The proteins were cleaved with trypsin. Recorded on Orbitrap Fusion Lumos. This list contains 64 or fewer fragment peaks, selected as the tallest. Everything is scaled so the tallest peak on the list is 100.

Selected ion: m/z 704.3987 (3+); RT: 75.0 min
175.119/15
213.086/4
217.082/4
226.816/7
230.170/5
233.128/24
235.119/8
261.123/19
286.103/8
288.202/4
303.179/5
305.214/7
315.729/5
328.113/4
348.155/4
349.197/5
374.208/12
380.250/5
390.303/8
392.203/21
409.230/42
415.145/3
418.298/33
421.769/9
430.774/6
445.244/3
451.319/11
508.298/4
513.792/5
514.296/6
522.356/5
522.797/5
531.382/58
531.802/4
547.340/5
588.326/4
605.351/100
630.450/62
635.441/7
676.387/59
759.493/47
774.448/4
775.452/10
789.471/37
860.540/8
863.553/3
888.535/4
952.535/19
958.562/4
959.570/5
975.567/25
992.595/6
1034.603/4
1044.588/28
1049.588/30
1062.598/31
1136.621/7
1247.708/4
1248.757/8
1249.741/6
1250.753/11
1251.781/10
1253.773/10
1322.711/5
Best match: (tmtpro)-LLVETDSPYLAPVPHR
How sure: near certain, 99%
Monoisotopic mass: 2110.1747 Da
Measured neutral mass: 2110.174 Da
Stretches of unproven order: P14-H15
Marked peaks: 175.119 y1 | 217.082 int(TD) | 233.128 int(PY-CO) | 235.119 int(PH) | 261.123 int(PY) | 303.179 y5++ | 305.214 tag ion | 348.155 int(SPY) | 374.208 int(PYL) | 390.303 a1 | 392.203 y3-NH3 | 409.230 y3 | 418.298 b1 | 445.244 int(PYLA) | 508.298 y4 | 531.382 b2 | 588.326 y5-NH3 | 605.351 y5 | 630.450 b3 | 676.387 y6 | 759.493 b4 | 789.471 y7 | 860.540 b5 | 952.535 y8 | 975.567 b6 | 1034.603 a7 | 1044.588 b7-H2O | 1049.588 y9 | 1062.598 b7 | 1136.621 y10 | 1322.711 b9